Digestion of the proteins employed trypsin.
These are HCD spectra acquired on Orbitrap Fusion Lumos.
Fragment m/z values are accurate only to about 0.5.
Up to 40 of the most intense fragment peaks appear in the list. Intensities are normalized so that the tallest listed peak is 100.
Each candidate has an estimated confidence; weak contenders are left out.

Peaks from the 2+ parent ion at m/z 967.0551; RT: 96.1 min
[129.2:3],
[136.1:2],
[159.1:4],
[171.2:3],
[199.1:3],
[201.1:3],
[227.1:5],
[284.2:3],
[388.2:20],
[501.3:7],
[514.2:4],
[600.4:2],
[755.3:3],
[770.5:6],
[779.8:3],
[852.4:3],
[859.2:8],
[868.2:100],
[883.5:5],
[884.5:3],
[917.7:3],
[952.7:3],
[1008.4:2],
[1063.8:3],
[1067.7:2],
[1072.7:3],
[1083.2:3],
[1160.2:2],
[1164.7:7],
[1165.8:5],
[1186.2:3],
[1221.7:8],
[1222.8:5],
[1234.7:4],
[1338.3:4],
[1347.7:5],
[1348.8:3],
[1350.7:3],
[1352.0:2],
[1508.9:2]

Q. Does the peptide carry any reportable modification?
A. Nope.

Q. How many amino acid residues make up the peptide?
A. Its length is 20 residues.

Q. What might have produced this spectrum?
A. VVPEGTEGPALLGLVLPSGK (prob. 99%)

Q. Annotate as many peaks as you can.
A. 129.2 -> y1-18, 171.2 -> a2, 199.1 -> b2, 388.2 -> y4, 501.3 -> y5, 600.4 -> y6, 770.5 -> y8, 859.2 -> y18-18^2+, 868.2 -> y18^2+, 883.5 -> y9, 884.5 -> y9 iso1, 917.7 -> y19^2+, 1067.7 -> y11, 1164.7 -> y12, 1165.8 -> y12 iso1, 1221.7 -> y13, 1222.8 -> y13 iso1, 1350.7 -> y14, 1508.9 -> y16

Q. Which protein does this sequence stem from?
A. Erythrocyte membrane protein band 4.1 like 1 (Epb41l1, E9PV14), residues 1045 to 1064.

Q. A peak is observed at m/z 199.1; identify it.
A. At m/z 199.1: b2, corresponding to the first 2 residues (VV), charge 1+.

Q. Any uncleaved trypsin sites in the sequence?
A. Missed sites: 0.

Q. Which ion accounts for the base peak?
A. Peak m/z 868.2 -> y18^2+: the last 18 residues (PEGTEGPALLGLVLPSGK), charge 2+.